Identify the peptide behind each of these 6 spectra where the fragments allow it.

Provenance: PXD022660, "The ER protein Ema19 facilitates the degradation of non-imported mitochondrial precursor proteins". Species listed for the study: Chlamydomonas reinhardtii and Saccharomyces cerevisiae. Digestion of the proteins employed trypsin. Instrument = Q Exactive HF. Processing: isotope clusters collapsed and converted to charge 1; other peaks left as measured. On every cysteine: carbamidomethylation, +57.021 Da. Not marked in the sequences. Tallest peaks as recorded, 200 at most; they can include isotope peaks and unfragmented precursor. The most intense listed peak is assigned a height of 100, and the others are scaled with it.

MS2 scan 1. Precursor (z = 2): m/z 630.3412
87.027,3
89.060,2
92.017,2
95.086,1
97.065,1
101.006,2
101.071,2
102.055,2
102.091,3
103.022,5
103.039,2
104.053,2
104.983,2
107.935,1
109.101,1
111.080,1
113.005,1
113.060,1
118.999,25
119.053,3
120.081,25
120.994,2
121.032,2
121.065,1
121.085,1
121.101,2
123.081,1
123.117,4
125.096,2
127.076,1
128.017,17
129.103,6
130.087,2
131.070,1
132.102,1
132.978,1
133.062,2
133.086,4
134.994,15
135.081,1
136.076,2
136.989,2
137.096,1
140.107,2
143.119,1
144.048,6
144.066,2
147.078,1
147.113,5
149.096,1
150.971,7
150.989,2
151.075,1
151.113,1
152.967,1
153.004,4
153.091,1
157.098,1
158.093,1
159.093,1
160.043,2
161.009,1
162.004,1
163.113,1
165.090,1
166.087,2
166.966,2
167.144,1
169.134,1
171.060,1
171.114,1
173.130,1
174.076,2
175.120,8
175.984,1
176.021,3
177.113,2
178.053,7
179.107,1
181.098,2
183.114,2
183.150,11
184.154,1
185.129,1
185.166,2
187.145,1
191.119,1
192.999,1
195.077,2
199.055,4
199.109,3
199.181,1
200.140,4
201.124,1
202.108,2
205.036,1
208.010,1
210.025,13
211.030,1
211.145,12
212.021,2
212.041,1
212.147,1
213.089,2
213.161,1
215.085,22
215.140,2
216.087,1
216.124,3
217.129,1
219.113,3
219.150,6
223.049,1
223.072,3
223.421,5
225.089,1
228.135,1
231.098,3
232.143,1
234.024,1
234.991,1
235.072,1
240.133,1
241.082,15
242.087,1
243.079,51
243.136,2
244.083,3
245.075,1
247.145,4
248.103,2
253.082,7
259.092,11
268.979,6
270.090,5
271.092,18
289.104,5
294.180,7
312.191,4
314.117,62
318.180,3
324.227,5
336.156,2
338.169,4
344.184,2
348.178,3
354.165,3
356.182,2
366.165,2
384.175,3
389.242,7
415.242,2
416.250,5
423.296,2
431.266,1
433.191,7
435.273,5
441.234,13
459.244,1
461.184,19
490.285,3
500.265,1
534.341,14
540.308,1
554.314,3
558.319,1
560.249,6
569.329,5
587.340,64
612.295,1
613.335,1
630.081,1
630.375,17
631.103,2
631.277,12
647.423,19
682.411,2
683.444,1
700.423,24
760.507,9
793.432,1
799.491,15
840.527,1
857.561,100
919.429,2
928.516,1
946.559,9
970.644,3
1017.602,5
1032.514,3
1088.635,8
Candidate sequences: {"ACQTVLDALLR": 0.75}
Precursor neutral mass: 1258.668 Da
Peak labels:
101.071	imm(Q)
158.093	y1-NH3
175.120	y1
294.180	y5^2
461.184	b4
560.249	b5
569.329	y5-H2O
587.340	y5
682.411	y6-H2O
700.423	y6
799.491	y7

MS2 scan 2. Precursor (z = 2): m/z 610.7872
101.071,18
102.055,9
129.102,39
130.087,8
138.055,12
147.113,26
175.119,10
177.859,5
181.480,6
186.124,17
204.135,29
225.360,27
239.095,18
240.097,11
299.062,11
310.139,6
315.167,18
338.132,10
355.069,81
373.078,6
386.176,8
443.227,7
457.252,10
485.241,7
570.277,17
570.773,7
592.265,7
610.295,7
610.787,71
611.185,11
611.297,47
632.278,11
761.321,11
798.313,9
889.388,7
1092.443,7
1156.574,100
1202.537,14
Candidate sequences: {"NRDVM(ox)EQQGK": 0.99}
Precursor error: -1.4 ppm
Precursor neutral mass: 1219.560 Da
Peak labels:
101.071	imm(Q)
102.055	imm(E)
129.102	y1-H2O
130.087	y1-NH3
147.113	y1
186.124	y2-H2O
204.135	y2
315.167	y3-NH3
386.176	b3
443.227	y4-NH3
457.252	a4
485.241	b4
610.787	p^2
632.278	b5
761.321	b6
889.388	b7

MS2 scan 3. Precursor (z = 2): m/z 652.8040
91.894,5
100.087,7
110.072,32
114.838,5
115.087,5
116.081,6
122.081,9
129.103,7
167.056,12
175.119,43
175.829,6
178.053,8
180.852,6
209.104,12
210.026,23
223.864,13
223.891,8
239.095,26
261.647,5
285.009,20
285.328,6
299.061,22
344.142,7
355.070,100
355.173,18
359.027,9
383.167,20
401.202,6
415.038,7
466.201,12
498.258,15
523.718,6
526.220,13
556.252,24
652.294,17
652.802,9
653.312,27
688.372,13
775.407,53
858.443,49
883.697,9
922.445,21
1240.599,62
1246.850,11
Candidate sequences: {"SSAHM(ox)SSNAIQR": 0.90}
Precursor error: -0.3 ppm
Precursor neutral mass: 1303.593 Da
Peak labels:
110.072	imm(H)
175.119	y1
355.173	a4
383.167	b4
652.802	p^2
688.372	y6
775.407	y7
858.443	y8-CH4SO
922.445	y8

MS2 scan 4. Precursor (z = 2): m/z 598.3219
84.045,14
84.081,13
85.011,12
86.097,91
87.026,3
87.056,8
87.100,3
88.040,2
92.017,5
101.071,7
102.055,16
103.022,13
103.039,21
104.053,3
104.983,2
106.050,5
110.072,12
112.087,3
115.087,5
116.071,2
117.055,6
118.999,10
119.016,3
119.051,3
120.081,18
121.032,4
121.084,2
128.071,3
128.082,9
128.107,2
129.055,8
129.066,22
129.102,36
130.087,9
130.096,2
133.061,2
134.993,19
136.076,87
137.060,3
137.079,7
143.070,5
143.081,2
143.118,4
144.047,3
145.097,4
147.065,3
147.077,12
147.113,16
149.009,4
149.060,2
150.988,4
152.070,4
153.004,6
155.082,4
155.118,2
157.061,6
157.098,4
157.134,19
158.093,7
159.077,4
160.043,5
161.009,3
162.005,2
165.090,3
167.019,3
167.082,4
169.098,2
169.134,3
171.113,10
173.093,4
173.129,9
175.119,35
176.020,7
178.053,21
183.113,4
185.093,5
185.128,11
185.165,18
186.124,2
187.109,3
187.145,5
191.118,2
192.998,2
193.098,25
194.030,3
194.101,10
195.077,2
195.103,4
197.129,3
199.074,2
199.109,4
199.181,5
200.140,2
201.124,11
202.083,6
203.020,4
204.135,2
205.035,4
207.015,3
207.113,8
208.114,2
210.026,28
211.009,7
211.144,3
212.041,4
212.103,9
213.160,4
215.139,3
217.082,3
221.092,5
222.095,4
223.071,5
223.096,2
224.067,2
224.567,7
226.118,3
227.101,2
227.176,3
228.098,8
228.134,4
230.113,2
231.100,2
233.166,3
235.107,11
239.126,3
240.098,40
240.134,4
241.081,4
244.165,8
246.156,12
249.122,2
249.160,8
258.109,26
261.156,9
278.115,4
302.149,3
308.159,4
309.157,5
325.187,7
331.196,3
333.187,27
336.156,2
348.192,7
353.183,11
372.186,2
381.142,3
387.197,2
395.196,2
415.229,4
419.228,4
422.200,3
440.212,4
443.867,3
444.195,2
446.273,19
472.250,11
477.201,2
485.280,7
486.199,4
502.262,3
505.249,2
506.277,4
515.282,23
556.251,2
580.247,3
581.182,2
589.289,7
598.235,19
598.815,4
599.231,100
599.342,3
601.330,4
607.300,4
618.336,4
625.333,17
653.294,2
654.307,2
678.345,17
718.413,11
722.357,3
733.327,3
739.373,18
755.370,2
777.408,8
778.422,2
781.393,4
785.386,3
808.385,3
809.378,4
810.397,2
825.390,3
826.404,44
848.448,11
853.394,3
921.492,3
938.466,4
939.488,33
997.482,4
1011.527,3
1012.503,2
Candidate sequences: {"ALYAVYPSSPK": 0.99}
Precursor error: +0.6 ppm
Precursor neutral mass: 1194.629 Da
Peak labels:
84.081	imm(K-NH3)
86.097	imm(L/I)
87.100	imm(L/I) iso1
129.102	y1-H2O
130.087	y1-NH3
136.076	imm(Y)
137.079	imm(Y) iso1
147.113	y1
157.134	a2
185.128	b2
244.165	y2
331.196	y3
348.192	b3
419.228	b4
515.282	y5
678.345	y6
777.408	y7
848.448	y8

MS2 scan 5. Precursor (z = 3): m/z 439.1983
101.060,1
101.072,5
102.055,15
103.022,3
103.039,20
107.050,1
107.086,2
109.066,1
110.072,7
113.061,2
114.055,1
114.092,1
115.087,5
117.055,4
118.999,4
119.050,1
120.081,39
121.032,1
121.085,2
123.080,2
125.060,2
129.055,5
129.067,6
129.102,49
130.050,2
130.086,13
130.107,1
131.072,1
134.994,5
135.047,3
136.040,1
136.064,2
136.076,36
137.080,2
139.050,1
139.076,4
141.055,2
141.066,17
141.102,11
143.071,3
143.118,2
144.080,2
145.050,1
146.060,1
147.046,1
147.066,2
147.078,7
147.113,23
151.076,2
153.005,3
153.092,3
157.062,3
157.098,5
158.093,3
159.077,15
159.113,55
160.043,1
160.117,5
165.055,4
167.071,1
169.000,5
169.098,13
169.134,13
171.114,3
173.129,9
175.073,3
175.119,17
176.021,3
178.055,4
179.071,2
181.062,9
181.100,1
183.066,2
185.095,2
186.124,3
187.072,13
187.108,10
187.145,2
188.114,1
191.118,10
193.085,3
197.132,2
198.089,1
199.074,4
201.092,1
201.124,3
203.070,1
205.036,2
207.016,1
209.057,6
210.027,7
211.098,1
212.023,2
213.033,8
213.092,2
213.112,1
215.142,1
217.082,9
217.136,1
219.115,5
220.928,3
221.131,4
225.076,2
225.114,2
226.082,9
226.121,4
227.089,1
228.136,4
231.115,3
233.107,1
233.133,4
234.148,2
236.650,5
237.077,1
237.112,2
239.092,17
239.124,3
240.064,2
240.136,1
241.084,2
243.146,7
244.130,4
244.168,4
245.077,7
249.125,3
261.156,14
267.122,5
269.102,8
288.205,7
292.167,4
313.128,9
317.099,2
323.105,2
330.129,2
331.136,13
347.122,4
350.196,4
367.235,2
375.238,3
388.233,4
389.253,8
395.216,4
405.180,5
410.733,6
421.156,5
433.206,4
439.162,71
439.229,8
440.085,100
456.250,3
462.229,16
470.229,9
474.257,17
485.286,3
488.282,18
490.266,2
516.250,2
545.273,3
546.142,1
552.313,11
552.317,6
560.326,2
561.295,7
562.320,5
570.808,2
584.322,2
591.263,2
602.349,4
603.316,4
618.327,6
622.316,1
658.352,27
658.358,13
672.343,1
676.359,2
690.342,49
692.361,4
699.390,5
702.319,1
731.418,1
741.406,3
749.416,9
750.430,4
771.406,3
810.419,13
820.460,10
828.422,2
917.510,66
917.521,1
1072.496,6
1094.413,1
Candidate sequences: {"ENDEEFYKNK": 0.99}
Precursor error: +0.2 ppm
Precursor neutral mass: 1314.573 Da
Peak labels:
102.055	a1
120.081	imm(F)
121.085	imm(F) iso1
129.102	y1-H2O
130.086	y1-NH3
130.107	y1-H2O iso1
136.076	imm(Y)
137.080	imm(Y) iso1
147.113	y1
226.082	b2-H2O
243.146	y2-H2O
244.130	y2-NH3
261.156	y2
350.196	y5^2
389.253	y3
470.229	y7-H2O^2
552.313	y4
699.390	y5
810.419	y6-H2O
828.422	y6
1072.496	y8

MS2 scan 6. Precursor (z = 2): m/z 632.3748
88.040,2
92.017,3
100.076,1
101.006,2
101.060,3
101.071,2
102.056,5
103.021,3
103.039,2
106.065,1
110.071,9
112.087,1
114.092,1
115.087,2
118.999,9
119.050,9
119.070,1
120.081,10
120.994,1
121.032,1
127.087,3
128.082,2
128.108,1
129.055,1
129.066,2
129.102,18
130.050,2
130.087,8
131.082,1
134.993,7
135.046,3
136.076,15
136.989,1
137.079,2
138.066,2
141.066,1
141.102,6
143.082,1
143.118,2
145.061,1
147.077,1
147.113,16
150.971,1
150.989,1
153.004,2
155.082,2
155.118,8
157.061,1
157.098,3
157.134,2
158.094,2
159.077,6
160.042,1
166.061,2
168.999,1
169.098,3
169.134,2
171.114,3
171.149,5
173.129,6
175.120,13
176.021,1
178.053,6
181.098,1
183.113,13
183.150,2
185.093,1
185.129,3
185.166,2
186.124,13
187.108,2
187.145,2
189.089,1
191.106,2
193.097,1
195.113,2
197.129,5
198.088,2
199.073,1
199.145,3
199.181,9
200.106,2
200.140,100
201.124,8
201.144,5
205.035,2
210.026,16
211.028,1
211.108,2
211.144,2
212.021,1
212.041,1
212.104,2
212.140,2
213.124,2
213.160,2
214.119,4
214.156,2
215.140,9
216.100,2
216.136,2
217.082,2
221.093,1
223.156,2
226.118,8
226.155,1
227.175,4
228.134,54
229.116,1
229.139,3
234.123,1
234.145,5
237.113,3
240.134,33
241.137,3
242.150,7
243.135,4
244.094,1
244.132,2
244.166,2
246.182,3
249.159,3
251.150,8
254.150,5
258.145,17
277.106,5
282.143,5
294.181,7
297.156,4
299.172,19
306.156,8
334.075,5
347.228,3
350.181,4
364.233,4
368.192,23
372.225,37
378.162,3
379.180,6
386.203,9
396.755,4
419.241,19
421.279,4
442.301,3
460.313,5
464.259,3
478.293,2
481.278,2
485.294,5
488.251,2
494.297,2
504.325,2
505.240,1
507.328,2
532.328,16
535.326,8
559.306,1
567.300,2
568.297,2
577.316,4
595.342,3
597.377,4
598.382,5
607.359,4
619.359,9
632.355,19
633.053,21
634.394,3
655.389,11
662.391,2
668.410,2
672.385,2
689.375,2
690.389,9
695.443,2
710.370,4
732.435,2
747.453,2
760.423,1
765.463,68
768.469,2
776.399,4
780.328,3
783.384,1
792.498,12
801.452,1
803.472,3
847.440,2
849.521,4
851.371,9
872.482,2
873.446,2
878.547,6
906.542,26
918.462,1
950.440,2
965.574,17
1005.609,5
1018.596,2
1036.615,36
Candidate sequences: {"NIASIPAHLISK": 0.99}
Precursor error: +0.3 ppm
Precursor neutral mass: 1262.735 Da
Peak labels:
110.071	imm(H)
129.102	y1-H2O
130.087	y1-NH3
147.113	y1
200.140	a2
201.144	a2 iso1
211.108	b2-NH3
216.136	y2-H2O
228.134	b2
229.139	b2 iso1
234.145	y2
282.143	b3-NH3
299.172	b3
306.156	int. PAH
347.228	y3
364.233	int. HLI
368.192	b4-H2O
386.203	b4
419.241	int. IPAH
442.301	y4-H2O
460.313	y4
481.278	b5-H2O
532.328	int. PAHLI
597.377	y5
619.359	int. PAHLIS
668.410	y6
747.453	y7-H2O
765.463	y7
878.547	y8
965.574	y9
1018.596	y10-H2O
1036.615	y10